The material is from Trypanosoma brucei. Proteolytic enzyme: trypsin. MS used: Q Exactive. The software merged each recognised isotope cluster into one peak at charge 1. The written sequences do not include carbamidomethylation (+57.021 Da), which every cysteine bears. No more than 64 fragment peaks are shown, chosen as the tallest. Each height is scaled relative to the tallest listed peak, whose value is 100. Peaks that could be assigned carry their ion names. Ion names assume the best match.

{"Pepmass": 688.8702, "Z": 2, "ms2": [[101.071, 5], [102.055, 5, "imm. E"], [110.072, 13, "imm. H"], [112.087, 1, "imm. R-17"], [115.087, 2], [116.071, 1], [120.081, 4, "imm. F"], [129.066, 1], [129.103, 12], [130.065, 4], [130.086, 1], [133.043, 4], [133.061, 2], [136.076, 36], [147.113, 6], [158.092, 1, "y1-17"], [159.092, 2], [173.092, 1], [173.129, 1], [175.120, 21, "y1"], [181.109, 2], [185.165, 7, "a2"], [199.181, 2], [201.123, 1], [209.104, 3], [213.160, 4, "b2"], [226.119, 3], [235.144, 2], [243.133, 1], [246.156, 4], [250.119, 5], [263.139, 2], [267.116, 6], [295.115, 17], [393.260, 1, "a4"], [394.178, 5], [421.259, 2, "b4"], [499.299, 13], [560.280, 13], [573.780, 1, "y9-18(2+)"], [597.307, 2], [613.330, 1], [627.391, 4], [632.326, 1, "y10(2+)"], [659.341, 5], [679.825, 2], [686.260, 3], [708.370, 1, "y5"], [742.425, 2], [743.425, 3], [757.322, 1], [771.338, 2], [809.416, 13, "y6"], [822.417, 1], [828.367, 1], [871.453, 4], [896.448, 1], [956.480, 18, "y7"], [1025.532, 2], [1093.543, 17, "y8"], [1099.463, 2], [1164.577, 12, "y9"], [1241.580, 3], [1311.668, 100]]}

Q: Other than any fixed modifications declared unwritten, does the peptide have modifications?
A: Negative.

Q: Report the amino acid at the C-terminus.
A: Arginine, R.

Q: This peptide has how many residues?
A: Number of residues: 11.

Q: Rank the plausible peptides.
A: LVAHFTEEFKR [secure]

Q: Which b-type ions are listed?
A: b2 and b4.